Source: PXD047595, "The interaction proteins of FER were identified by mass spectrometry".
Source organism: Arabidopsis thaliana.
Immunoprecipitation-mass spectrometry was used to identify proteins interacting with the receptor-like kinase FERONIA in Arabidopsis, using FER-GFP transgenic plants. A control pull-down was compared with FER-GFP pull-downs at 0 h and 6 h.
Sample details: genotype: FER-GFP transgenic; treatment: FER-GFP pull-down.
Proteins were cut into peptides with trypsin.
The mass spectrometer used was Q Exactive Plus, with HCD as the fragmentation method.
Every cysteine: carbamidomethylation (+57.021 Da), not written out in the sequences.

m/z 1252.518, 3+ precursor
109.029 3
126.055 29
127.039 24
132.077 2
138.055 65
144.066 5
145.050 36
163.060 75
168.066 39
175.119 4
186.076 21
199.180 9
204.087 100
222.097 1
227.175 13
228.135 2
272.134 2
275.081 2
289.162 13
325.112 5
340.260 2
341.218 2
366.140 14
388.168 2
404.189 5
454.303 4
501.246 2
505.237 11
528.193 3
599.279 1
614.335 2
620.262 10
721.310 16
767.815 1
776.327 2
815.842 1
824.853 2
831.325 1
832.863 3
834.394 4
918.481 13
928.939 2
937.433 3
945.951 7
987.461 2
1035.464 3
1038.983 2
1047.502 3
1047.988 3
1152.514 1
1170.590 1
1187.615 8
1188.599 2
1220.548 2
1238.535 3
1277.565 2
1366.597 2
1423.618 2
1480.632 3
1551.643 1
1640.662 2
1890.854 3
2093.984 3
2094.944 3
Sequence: ILLNCGGGASN(HexNAc2Hex9)LTDTDNR 90%
Molecular formula: C145H243N27O85S
Calculated monoisotopic mass: 3754.5243 Da
Precursor neutral mass: 3754.532 Da
Order not shown by the fragments: G7-A9, S10-N11
Explained peaks:
  204.087 HexNAc
  138.055 HexNAc fragment
  168.066 HexNAc-2H2O
  186.076 HexNAc-H2O
  721.310 y(6)
  366.140 HexHexNAc
  289.162 y(2)
  227.175 b(2)
  505.237 y(4)
  620.262 y(5)
  199.180 a(2)
  945.951 Y0++
  144.066 HexNAc fragment
  404.189 y(3)
  834.394 y(7)
  175.119 y(1)
  454.303 b(4)
  1035.464 y(9)
  1047.502 Y1++
  2093.984 Y1
  832.863 y(16)++
  528.193 Hex2HexNAc
  228.135 int. LN
  275.081 int. NC
  776.327 y(15)++
  340.260 b(3)
  388.168 int. LNC
  1277.565 y(13)
  501.246 int. LLNC
  341.218 int. LLN
  272.134 y(2)-NH3
  614.335 b(5)
  1220.548 y(12)
  1551.643 y(15)
  767.815 y(15)-NH3++
  1170.590 b(12)